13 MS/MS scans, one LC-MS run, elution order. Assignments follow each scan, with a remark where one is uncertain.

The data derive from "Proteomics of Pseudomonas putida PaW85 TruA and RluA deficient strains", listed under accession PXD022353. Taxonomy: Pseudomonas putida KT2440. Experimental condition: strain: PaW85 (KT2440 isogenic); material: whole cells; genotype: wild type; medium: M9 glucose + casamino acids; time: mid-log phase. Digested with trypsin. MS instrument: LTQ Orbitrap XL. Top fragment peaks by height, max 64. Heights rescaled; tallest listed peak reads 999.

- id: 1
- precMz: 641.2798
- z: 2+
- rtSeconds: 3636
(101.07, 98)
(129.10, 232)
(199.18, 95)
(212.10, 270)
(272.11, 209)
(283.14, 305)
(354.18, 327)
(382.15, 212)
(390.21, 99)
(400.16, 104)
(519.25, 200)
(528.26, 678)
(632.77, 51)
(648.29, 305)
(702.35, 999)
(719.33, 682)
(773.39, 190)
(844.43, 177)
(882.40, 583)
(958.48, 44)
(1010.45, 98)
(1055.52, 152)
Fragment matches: 390.21 y(4) | 519.25 y(5) | 648.29 y(6) | 719.33 y(7) | 882.40 y(8) | 1010.45 y(9) | 272.11 b(2) | 400.16 b(3) | 382.15 b(6)^2+ | 632.77 prec-NH3^2+ | 101.07 Q immonium
Ranked matches:
#1 C(pyrocam)KQYAEESGAR	0.75

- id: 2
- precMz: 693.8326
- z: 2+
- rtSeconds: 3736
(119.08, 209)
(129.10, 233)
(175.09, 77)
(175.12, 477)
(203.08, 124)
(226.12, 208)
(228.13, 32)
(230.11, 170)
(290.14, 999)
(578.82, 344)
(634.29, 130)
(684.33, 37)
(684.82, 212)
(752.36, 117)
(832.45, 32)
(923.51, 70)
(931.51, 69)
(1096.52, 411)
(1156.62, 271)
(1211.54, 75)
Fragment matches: 175.12 y(1) | 290.14 y(2) | 752.36 y(6) | 634.29 b(6) | 1096.52 b(10) | 1211.54 b(11) | 684.33 prec-H2O^2+ | 684.82 prec-NH3^2+
Ranked matches:
#1 SAFGRDHLPDDR as its M+1 isotope	0.80

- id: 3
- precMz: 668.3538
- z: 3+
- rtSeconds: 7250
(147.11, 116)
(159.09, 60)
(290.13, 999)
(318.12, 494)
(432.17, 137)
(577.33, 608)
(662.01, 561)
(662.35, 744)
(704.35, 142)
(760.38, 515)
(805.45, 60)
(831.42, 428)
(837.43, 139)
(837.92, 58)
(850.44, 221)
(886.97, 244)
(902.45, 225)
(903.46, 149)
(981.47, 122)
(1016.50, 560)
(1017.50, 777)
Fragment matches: 147.11 y(1) | 577.33 y(5) | 805.45 y(7) | 837.43 y(15)^2+ | 886.97 y(16)^2+ | 850.44 b(8)-NH3 | 981.47 b(9)-NH3 | 704.35 b(13)-H2O^2+ | 662.01 prec-H2O^3+ | 662.35 prec-NH3^3+
Ranked matches:
#1 QTVGERPVMAQVEPGYLK as its M+1 isotope	0.90
Share of listed intensity explained: 40%; Species: Pseudomonas putida; Order not fixed by the main ion series: Q1-T2, G4-Q11, V12-E13, P14-L17

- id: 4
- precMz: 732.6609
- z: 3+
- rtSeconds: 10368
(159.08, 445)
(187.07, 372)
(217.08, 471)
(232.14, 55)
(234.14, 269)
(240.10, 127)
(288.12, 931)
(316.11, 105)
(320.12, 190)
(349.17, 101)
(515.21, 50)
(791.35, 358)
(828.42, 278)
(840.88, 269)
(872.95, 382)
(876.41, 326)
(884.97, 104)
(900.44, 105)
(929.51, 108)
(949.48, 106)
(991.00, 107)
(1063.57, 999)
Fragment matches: 234.14 y(2) | 349.17 y(3) | 791.35 y(13)^2+ | 840.88 y(14)^2+ | 876.41 y(15)^2+ | 187.07 b(2) | 316.11 b(3) | 515.21 b(5) | 159.08 a(2) | 288.12 a(3)
Ranked matches:
#1 DAEQAVSLMMHHMDHIDSK as its M+1 isotope	0.90
Share of listed intensity explained: 52%; Species: Pseudomonas putida; Order not fixed by the main ion series: D1-A2, S7-I16, S18-K19

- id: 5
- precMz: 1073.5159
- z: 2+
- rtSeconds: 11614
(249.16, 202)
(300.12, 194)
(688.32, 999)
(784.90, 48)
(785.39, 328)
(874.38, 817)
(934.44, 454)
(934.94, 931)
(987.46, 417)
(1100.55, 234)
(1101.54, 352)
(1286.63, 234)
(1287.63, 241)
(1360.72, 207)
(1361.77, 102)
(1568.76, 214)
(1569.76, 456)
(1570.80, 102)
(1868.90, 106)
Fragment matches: 688.32 y(5) | 874.38 y(7) | 987.46 y(8) | 1100.55 y(9) | 1286.63 y(10) | 1568.76 y(13) | 784.90 y(13)^2+ | 934.44 y(16)^2+ | 249.16 a(2) | 300.12 internal-PDS | 934.94 y(16)^2+ 13C | 1287.63 y(10) 13C | 1569.76 y(13) 13C
Ranked matches:
#1 YLPDSPGQWLLGEPC(cam)QQR as its M+2 isotope	0.90
Share of listed intensity explained: 82%; Species: Pseudomonas putida; Order not fixed by the main ion series: Y1-L2, P3-S5, P6-Q8, G12-E13, P14-R18

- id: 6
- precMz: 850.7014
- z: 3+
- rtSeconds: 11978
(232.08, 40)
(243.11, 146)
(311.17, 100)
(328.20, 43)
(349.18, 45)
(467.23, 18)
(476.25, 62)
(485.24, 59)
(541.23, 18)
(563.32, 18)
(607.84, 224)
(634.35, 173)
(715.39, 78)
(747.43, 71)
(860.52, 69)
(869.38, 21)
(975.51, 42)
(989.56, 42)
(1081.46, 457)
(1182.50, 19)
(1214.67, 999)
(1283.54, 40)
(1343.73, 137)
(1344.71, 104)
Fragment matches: 476.25 y(4) | 869.38 y(7) | 1081.46 y(9) | 541.23 y(9)^2+ | 1182.50 y(10) | 1283.54 y(11) | 232.08 b(2)
Ranked matches:
#1 AC(cam)ADLSAATLMC(cam)TTPDMFDTAER as its M+2 isotope	0.60
#2 AC(cam)ADLASATLMC(cam)TTPDMFDTAER as its M+2 isotope	0.25

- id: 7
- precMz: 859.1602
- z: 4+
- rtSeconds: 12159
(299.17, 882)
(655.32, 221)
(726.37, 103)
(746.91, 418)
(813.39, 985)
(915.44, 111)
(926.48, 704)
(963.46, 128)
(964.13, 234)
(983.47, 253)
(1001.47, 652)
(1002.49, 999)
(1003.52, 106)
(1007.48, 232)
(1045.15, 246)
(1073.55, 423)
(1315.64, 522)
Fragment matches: 655.32 y(5) | 726.37 y(6) | 813.39 y(7) | 926.48 y(8) | 1073.55 y(9) | 1315.64 y(11) | 964.13 y(25)^3+ | 1045.15 y(28)^3+ | 299.17 b(3)
Ranked matches:
#1 NALDAGFDGVELHC(cam)ANGYLVNQFISAHTNQR as its M+2 isotope	0.70
#2 NALDAGFDGVELHC(cam)AN(deam)GYLVNQFISAHTNQR as its M+1 isotope	0.15
Species: Pseudomonas putida

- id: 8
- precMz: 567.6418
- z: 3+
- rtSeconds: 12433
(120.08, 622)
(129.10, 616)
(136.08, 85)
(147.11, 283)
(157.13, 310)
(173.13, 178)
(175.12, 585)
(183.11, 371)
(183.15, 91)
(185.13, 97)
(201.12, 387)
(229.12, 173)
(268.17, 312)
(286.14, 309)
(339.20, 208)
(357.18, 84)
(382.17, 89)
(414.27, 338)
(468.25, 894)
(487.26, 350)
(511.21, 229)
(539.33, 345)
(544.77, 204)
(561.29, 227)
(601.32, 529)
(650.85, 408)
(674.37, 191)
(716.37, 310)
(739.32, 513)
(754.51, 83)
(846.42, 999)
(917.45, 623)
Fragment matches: 147.11 y(1) | 561.29 y(5) | 674.37 y(6) | 846.42 y(8) | 917.45 y(9) | 286.14 b(3) | 129.10 y(1)-H2O | 201.12 y(2)-NH3 | 468.25 b(5)-H2O | 357.18 internal-LAGD
Ranked matches:
#1 ADVVTLALAGDIDEVAK as its M+1 isotope	0.90
Share of listed intensity explained: 42%; Species: Pseudomonas putida; Order not fixed by the main ion series: A1-V3, V4-L8, G10-D11, D13-A16

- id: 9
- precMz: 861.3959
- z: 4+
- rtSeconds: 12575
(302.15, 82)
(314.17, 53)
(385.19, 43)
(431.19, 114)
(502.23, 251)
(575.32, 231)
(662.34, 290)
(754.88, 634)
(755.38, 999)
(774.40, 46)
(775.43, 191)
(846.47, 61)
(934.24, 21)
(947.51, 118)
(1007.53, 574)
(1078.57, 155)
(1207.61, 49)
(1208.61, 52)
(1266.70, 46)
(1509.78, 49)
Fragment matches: 575.32 y(5) | 662.34 y(6) | 775.43 y(7) | 846.47 y(8) | 947.51 y(9) | 314.17 b(3)
Ranked matches:
#1 ELALQSAN(deam)GSNSDDDRASMQQEFTALSGELTR	0.45
#2 ELALQSANGSN(deam)SDDDRASMQQEFTALSGELTR	0.10

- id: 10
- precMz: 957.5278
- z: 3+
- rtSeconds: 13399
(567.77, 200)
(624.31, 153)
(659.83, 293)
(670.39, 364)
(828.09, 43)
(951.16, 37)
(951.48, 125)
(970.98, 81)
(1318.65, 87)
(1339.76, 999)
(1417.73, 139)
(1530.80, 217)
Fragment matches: 1339.76 y(13) | 670.39 y(13)^2+ | 567.77 b(10)^2+ | 624.31 b(11)^2+ | 1318.65 b(12) | 659.83 b(12)^2+ | 1417.73 b(13) | 1530.80 b(14)
Ranked matches:
#1 VASREEFVTDLAVIPEGATLVLQAGKR as its M+1 isotope	0.50
#2 VASREEFVTDIAVIPEGATLVLQAGKR as its M+1 isotope	0.10

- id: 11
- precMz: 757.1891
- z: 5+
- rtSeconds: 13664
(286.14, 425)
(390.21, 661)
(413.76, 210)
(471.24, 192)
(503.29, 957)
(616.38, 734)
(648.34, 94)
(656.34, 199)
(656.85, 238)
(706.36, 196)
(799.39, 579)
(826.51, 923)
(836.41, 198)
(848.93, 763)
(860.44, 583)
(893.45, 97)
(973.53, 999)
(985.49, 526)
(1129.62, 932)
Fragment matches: 648.34 y(6) | 836.41 y(15)^2+ | 985.49 y(18)^2+ | 706.36 b(12)^2+ | 471.24 b(12)^3+ | 799.39 b(13)^2+ | 848.93 b(14)^2+
Ranked matches:
#1 KAINDIFHSRNDWVLGQISDC(cam)HALLNLGELAMK as its M+3 isotope	0.60

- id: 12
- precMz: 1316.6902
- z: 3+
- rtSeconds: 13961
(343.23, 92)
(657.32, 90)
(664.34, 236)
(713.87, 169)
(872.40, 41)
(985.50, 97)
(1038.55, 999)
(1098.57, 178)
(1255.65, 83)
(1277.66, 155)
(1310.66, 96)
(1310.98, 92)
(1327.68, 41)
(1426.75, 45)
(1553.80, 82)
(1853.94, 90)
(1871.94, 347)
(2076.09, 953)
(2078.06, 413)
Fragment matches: 343.23 y(3) | 1277.66 y(11) | 1553.80 y(13) | 2076.09 y(19) | 1038.55 y(19)^2+ | 1310.66 y(24)^2+ | 657.32 b(6) | 872.40 b(9) | 985.50 b(10) | 1098.57 b(11) | 1327.68 b(14) | 664.34 b(14)^2+ | 1426.75 b(15) | 713.87 b(15)^2+ | 1871.94 b(19) | 1853.94 b(19)-H2O
Ranked matches:
#1 IAHGMFSGALISAAVAC(cam)TLPGPGTIYLGQQMSFQKPVK as its M+1 isotope	0.90
Share of listed intensity explained: 86%; Species: Pseudomonas putida; Order not fixed by the main ion series: I1-F6, S7-A9, S12-A14, A16-L19, P20-I25, Y26-L27, G28-K35, P36-K38

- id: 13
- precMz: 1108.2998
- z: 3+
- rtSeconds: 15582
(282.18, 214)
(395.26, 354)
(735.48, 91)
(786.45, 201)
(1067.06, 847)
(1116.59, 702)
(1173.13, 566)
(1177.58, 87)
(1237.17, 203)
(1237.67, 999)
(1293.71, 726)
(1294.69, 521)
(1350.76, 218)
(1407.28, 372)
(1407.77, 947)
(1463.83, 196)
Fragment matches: 1067.06 y(20)^2+ | 1116.59 y(21)^2+ | 1173.13 y(22)^2+ | 1237.17 y(23)^2+ | 1293.71 y(24)^2+ | 1407.28 y(26)^2+ | 1463.83 y(27)^2+ | 282.18 b(3) | 395.26 b(4) | 735.48 b(7) | 1237.67 y(23)^2+ 13C | 1407.77 y(26)^2+ 13C
Ranked matches:
#1 LPALLNLLQLVGWGAFEIIVMRDAASLLGAR as its M+2 isotope	0.45
#2 LPAILNLLQLVGWGAFEIIVMRDAASLLGAR as its M+2 isotope	0.45